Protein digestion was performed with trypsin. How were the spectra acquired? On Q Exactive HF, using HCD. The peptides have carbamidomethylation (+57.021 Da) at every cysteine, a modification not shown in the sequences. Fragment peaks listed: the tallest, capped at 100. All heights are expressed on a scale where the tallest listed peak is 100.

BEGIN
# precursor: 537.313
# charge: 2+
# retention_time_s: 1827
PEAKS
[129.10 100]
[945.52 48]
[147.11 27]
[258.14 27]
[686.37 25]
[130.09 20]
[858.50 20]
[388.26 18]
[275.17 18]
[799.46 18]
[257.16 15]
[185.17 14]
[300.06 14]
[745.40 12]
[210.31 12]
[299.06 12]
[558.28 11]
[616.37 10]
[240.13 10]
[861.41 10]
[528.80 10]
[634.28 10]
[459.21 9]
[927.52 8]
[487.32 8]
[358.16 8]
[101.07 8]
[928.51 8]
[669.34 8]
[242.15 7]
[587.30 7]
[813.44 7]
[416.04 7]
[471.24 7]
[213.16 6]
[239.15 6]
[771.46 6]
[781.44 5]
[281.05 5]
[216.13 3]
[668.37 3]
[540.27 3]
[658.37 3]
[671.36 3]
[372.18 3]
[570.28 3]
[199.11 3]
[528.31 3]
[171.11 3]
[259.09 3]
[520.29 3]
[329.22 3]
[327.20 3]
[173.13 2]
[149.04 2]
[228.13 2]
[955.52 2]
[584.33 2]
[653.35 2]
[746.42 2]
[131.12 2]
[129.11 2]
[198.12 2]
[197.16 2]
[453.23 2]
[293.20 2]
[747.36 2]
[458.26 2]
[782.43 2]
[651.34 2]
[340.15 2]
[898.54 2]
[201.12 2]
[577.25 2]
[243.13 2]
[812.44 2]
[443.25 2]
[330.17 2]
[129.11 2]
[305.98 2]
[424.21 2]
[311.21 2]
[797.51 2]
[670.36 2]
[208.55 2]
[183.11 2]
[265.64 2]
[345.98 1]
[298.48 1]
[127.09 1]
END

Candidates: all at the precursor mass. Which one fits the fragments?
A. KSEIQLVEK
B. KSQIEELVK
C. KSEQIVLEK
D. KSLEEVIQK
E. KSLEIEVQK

D fits best.

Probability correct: 99%
Peak assignments: 147.11 = y1, 275.17 = y2, 388.26 = y3, 487.32 = y4, 616.37 = y5, 745.40 = y6, 858.50 = y7, 945.52 = y8, 216.13 = b2, 329.22 = b3, 458.26 = b4, 587.30 = b5, 686.37 = b6, 799.46 = b7, 927.52 = b8, 129.10 = y1-H2O, 130.09 = y1-NH3, 257.16 = y2-H2O, 258.14 = y2-NH3, 928.51 = y8-NH3, 198.12 = b2-H2O, 199.11 = b2-NH3, 311.21 = b3-H2O, 570.28 = b5-NH3, 668.37 = b6-H2O, 669.34 = b6-NH3, 781.44 = b7-H2O, 782.43 = b7-NH3, 658.37 = a6, 771.46 = a7, 528.31 = parent-H2O^2, 528.80 = parent-NH3^2, 173.13 = int. SL-CO, 183.11 = int. SL-H2O, 185.17 = int. VI-CO, 201.12 = int. SL, 213.16 = int. VI, 242.15 = int. IQ, 243.13 = int. LE, 259.09 = int. EE, 330.17 = int. SLE, 340.15 = int. EEV-H2O, 358.16 = int. EEV, 372.18 = int. LEE, 459.21 = int. SLEE, 471.24 = int. LEEV, 101.07 = immonium Q